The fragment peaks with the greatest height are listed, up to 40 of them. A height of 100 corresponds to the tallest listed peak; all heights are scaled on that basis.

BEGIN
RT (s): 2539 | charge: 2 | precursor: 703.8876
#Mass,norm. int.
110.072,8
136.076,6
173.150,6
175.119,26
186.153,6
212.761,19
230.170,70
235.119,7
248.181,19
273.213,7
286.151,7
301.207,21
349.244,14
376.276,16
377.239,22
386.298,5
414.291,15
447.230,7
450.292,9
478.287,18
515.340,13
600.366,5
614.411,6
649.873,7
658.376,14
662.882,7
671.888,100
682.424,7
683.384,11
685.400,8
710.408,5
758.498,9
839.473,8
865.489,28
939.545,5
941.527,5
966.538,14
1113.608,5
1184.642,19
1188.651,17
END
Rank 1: (tmt)-FTPM(ox)PVSVQR [high, 90%]
Mass error: +1.1 ppm
Intensity explained: 56%
Backbone bonds with an ion: 4 of 9
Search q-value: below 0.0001
Labelled peaks:
m/z 671.888: precursor-CH4SO^2
m/z 230.170: intact tag
m/z 865.489: y8-CH4SO
m/z 175.119: y1
m/z 377.239: b1
m/z 478.287: b2
m/z 658.376: b4-CH4SO
m/z 349.244: a1
m/z 966.538: y9-CH4SO
m/z 450.292: a2
m/z 685.400: y6
m/z 286.151: y2-NH3
m/z 941.527: b7-CH4SO

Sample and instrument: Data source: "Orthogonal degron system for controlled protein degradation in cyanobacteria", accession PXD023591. Sample origin: Synechococcus elongatus PCC 7942 = FACHB-805. Recorded for this sample: strain: PCC 7942; method: TMT labelling, nanoLC-MS/MS Q Exactive HF-X, HCD DDA; mixed conditions: uninduced, 2 h induced, 4 h induced degron system (3 replicates each). Digestion was done with trypsin.